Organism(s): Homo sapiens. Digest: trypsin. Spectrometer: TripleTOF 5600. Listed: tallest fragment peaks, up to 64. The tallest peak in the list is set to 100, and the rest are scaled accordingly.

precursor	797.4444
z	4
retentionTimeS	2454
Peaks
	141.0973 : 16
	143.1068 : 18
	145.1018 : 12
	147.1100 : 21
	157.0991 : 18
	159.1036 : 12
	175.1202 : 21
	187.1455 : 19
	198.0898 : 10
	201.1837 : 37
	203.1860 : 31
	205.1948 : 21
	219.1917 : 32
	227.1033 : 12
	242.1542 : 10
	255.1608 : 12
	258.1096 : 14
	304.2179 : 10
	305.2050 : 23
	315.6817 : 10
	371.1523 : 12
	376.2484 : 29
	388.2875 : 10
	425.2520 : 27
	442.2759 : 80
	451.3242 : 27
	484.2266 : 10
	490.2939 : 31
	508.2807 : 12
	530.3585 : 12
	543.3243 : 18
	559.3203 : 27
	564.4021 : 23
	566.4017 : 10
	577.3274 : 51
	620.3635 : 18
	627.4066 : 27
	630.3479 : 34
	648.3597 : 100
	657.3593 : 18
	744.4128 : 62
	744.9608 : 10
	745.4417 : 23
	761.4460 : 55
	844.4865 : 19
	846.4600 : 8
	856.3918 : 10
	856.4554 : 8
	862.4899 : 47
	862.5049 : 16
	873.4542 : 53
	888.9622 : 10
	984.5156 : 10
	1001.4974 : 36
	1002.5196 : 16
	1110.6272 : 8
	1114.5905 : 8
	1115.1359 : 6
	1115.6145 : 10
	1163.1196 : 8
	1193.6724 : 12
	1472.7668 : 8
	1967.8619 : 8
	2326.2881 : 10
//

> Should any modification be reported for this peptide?
Yes. Present: an iTRAQ 8-plex tag on the N-terminus and an iTRAQ 8-plex tag on K9.

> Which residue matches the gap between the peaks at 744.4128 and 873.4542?
They sit 129.0414 apart, and that matches glutamate (E) (residue mass 129.0426).

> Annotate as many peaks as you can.
175.1202 is y1 +R, 442.2759 is y4 +PGL, 543.3243 is y5 +T, 657.3593 is y6 +N, 744.4128 is y7 +S, 873.4542 is y8 +E, 1001.4974 is y9 +Q, 1114.5905 is y10 +L, 1472.7668 is y14, 1163.1196 is y19 2+, 376.2484 is b1 +[+304.2054]-A, 490.2939 is b2 +N, 577.3274 is b3 +S, 648.3597 is b4 +A, 761.4460 is b5 +L, 862.4899 is b6 +T, 744.9608 is b9 2+ +PPK[+304.2054], 425.2520 is y4-NH3, 559.3203 is b3-H2O, 630.3479 is b4-H2O, 844.4865 is b6-H2O, 620.3635 is a4, 227.1033 is PE internal, 258.1096 is QE internal, 530.3585 is PK[+304.2054] internal

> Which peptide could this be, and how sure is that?
1. [+304.2054]-ANSALTPPK[+304.2054]PESGLTLQESNTPGLR | 99%

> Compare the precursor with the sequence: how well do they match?
Theoretical m/z 797.4449; mass error -0.6 ppm.

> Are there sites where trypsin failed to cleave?
None present.

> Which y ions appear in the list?
y1, y4, y5, y6, y7, y8, y9, y10, y14 and y19.